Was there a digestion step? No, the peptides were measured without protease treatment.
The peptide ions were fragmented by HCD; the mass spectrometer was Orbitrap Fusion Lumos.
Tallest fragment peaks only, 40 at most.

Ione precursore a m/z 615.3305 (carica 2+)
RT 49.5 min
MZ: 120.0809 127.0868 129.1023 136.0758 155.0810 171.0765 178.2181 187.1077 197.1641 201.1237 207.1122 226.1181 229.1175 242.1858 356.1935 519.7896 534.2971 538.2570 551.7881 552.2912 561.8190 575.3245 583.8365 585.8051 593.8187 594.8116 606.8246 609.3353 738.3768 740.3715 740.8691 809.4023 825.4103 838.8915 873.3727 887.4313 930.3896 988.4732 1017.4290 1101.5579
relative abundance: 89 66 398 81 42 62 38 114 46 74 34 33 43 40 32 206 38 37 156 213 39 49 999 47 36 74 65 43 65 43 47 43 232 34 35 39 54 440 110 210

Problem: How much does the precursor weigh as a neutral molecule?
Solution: Evaluating 2 × (m/z − 1.00728) gives 1228.646 Da.

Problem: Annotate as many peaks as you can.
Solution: y8 = 988.47, y7 = 825.41, y9 = 1101.56, Y immonium = 136.08, y6 = 738.38, y5 = 609.34, b2 = 242.19

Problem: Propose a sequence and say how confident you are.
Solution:
  KLYSESLARY | high, 99%

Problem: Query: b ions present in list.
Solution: b2.